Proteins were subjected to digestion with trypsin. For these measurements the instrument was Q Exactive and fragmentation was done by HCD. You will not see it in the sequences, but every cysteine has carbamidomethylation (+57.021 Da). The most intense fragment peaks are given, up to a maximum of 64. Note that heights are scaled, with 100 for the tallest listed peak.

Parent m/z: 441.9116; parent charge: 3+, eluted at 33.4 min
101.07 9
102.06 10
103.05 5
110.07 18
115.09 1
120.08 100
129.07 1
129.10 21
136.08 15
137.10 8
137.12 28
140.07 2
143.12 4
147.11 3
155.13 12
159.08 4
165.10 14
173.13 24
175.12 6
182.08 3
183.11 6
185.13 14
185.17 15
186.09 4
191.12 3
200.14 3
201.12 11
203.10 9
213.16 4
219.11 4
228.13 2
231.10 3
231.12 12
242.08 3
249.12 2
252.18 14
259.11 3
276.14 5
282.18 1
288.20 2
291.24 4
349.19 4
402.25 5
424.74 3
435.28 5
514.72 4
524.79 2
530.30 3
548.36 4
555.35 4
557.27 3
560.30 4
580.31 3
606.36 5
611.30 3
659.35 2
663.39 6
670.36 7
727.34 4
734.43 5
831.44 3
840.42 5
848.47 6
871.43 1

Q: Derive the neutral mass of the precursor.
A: Taking the proton mass 1.00728 off the m/z and then multiplying by 3 gives 1322.713 Da.

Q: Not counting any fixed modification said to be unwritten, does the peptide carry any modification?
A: Yes, it has a heavy SILAC label on K10 and a heavy SILAC label on R11.

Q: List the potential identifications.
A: FQSLNADINK(+8.01)R(+10.01) 99%

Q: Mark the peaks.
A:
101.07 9 immonium Q
102.06 10 none
103.05 5 none
110.07 18 none
115.09 1 none
120.08 100 immonium F
129.07 1 none
129.10 21 none
136.08 15 none
137.10 8 none
137.12 28 none
140.07 2 none
143.12 4 none
147.11 3 none
155.13 12 none
159.08 4 none
165.10 14 none
173.13 24 none
175.12 6 none
182.08 3 none
183.11 6 none
185.13 14 y1
185.17 15 none
186.09 4 none
191.12 3 none
200.14 3 none
201.12 11 none
203.10 9 none
213.16 4 none
219.11 4 none
228.13 2 none
231.10 3 none
231.12 12 none
242.08 3 none
249.12 2 none
252.18 14 none
259.11 3 b2-17
276.14 5 b2
282.18 1 none
288.20 2 none
291.24 4 none
349.19 4 none
402.25 5 none
424.74 3 y7^2+
435.28 5 y3
514.72 4 none
524.79 2 y9^2+
530.30 3 none
548.36 4 y4
555.35 4 none
557.27 3 none
560.30 4 none
580.31 3 y10-17^2+
606.36 5 none
611.30 3 none
659.35 2 none
663.39 6 y5
670.36 7 none
727.34 4 none
734.43 5 y6
831.44 3 y7-17
840.42 5 none
848.47 6 y7
871.43 1 b8-18

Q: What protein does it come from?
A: Leukocyte elastase inhibitor (SERPINB1, P30740, Homo sapiens), residues 70 to 80.

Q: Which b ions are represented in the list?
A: b2.